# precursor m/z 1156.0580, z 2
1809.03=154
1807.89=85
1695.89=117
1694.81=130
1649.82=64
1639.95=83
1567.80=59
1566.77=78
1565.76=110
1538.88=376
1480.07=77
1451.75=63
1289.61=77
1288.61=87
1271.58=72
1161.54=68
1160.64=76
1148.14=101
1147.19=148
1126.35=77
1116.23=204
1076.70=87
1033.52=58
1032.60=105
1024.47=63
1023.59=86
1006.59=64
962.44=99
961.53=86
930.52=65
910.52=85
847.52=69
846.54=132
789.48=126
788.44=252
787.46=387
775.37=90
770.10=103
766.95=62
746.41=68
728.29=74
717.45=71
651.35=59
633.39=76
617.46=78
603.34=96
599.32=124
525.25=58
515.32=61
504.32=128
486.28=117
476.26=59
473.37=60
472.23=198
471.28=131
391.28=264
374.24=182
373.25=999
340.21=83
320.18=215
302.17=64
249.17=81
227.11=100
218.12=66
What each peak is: 249.17 [b2]; 302.17 [b3-H2O]; 320.18 [b3]; 373.25 [y3]; 374.24 [y3 iso1]; 391.28 [b4]; 472.23 [y4]; 473.37 [y4 iso1]; 476.26 [a5]; 486.28 [b5-H2O]; 504.32 [b5]; 599.32 [b6-H2O]; 603.34 [y5]; 617.46 [b6]; 717.45 [y13-H2O^2]; 728.29 [b7-H2O]; 746.41 [b7]; 789.48 [y7]; 846.54 [y8]; 847.52 [y8 iso1]; 961.53 [y9]; 1006.59 [b9-NH3]; 1023.59 [b9]; 1024.47 [b9 iso1]; 1032.60 [y10]; 1033.52 [y10 iso1]; 1147.19 [precursor-H2O^2]; 1160.64 [y11]; 1161.54 [y11 iso1]; 1271.58 [y12-NH3]; 1288.61 [y12]; 1289.61 [y12 iso1]; 1451.75 [y13]; 1565.76 [y14]; 1566.77 [y14 iso1]; 1694.81 [y15]; 1695.89 [y15 iso1]; 1807.89 [y16]
Peptide: TFAAILENYQQADGSVMVPEK, highly likely, 90%
Monoisotopic mass: 2310.1202 Da | Precursor error: -8.1 ppm | Intensity explained: 61% | Backbone bonds with an ion: 16 of 20 | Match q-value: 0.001 | Observed mass: 2310.101 Da | Order taken from the database: T1-F2, S15-V16, P19-K21

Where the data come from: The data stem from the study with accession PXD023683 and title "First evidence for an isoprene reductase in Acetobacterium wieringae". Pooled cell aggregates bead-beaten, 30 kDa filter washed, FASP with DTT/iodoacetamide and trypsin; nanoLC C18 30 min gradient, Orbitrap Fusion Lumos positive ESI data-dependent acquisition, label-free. Recorded for this sample: organism: enrichment culture (Acetobacterium wieringae and Comamonas sp.); material: cells; medium: H2/bicarbonate minimal medium; treatment: no isoprene; time: 10 days. Digestion: trypsin. Fragmentation was carried out by HCD, with Orbitrap Fusion Lumos as the instrument. Expect fragment mass errors of up to 0.5 m/z.